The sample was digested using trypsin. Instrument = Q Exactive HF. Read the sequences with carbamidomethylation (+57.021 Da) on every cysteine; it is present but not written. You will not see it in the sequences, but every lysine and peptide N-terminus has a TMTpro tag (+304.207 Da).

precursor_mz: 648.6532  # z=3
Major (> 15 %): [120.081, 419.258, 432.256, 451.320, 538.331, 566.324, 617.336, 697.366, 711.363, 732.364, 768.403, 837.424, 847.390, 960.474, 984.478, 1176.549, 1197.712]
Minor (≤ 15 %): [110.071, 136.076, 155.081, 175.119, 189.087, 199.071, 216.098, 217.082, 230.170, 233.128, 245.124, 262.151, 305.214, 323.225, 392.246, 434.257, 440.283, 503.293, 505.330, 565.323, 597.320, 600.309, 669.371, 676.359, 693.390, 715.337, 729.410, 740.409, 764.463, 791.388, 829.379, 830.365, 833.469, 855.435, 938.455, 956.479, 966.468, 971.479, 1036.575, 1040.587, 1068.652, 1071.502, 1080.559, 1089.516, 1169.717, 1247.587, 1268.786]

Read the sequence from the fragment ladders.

The precursor appears at m/z 648.6532 with charge 3+; its neutral mass is 1942.938 Da.

From the C-terminus, the y series, with water plus one proton (19.018) as its origin:
y1 175.119: +156.101 = R
y2 262.151: +87.032 = S
y4 432.256: +170.105 = perhaps A + V, or G + L/I (order unknown)
y5 503.293: +71.037 = A
y6 617.336: +114.043 = N
y7 732.364: +115.028 = D
y8 847.390: +115.026 = D
y9 960.474: +113.084 = L/I
y10 1089.516: +129.042 = E
y11 1176.549: +87.033 = S
y12 1247.587: +71.038 = A
The last y ion falls 696.36 short of MH+, which corresponds to a stretch that the mass alone does not identify

The b ladder begins at 1.007 (a proton) and is read from the N-terminus:
b1 419.258: +418.251 = N with the terminal +304.21
b2 566.324: +147.066 = F
b3 697.366: +131.042 = M
b4 768.403: +71.037 = A
b5 855.435: +87.032 = S
b6 984.478: +129.043 = E

These singly charged ions give only part of the sequence: NFMASELDDNA{170.105}SR. Each L may be isoleucine.

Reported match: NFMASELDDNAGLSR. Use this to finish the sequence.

170.105 Da is GL, whose residues add up to 170.106.
Total: 1942.938 Da calculated, 1942.938 Da from the precursor.

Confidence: 0.99
Matched peaks: 566.324 [b2], 847.390 [y8], 697.366 [b3], 960.474 [y9], 732.364 [y7], 768.403 [b4], 617.336 [y6], 419.258 [b1], 837.424 [b5-H2O], 984.478 [b6], 120.081 [immonium F], 538.331 [a2], 1176.549 [y11], 432.256 [y4], 966.468 [b6-H2O], 855.435 [b5], 175.119 [y1], 503.293 [y5], 1089.516 [y10], 1247.587 [y12], 262.151 [y2], 217.082 [int. SE], 669.371 [a3], 199.071 [int. SE-H2O], 305.214 [tag ion], 830.365 [y8-NH3], 1071.502 [y10-H2O], 189.087 [int. SE-CO], 956.479 [a6], 740.409 [a4], 600.309 [y6-NH3], 715.337 [y7-NH3], 245.124 [y2-NH3], 829.379 [y8-H2O]